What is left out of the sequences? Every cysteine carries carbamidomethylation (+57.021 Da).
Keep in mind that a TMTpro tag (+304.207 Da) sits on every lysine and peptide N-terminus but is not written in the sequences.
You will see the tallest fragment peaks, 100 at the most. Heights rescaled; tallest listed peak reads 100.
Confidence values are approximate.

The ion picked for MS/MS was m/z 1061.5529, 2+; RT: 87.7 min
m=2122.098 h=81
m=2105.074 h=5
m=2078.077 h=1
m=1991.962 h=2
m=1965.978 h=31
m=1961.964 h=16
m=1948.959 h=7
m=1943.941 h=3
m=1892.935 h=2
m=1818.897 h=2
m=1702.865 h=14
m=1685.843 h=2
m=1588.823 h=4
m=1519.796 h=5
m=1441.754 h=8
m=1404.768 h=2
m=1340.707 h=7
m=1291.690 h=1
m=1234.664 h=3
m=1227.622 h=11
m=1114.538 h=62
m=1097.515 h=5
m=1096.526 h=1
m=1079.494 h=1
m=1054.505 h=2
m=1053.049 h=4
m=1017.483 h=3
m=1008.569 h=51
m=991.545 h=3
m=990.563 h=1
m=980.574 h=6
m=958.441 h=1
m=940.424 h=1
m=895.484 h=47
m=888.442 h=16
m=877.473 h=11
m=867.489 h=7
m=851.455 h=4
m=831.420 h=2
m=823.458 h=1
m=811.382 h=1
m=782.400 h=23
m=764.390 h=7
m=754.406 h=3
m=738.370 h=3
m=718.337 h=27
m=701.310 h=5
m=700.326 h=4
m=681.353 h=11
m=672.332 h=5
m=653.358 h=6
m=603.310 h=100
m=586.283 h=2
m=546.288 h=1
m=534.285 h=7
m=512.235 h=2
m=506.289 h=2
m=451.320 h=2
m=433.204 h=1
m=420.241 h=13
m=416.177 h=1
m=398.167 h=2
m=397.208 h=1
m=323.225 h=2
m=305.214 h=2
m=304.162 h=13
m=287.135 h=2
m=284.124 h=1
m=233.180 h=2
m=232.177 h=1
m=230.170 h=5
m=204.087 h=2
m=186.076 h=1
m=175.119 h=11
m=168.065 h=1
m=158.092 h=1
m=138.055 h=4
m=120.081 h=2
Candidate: DNFTLIPEGIN(+0.98)GIEER
Estimated confidence: high, 99%
Mods: deamidation on N11
Formula: C87[13C]7H149N21[15N]2O32
Calculated mass: 2121.0915 Da
Mass error: -0.1 ppm
Share of listed intensity explained: 85%
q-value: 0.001
From protein: Dihydropyrimidinase-related protein 4 (Dpysl4, Q62951)
Observed mass: 2121.091 Da
Stretches of unproven order: none
What each peak is:
175.119 y1
304.162 y2
433.204 y3
546.288 y4
603.310 y5
718.337 y6
831.420 y7
888.442 y8
1017.483 y9
1114.538 y10
1227.622 y11
1340.707 y12
1441.754 y13
1588.823 y14
1702.865 y15
420.241 b1
534.285 b2
681.353 b3
782.400 b4
895.484 b5
1008.569 b6
1234.664 b8
1291.690 b9
1404.768 b10
1519.796 b11
158.092 y1-17
287.135 y2-17
416.177 y3-17
586.283 y5-17
700.326 y6-18
701.310 y6-17
1096.526 y10-18
1097.515 y10-17
1685.843 y15-17
764.390 b4-18
877.473 b5-18
990.563 b6-18
991.545 b6-17
506.289 a2
653.358 a3
754.406 a4
867.489 a5
980.574 a6
1053.049 p-17^2+
2122.098 p
284.124 internal PEG
397.208 internal IPEG
512.235 internal PEGIN(+0.98)
120.081 imm F
305.214 whole tag

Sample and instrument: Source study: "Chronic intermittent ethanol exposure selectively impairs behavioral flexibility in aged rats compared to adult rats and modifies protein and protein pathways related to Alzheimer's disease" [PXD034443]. The sample material stems from Rattus norvegicus. Conditions of this sample: material: hippocampus; time: young adult (8 weeks old at start); tmt mix: ethanol gavage and water gavage rats; fraction: 15. Proteins were proteolysed with trypsin. Measured on Q Exactive HF.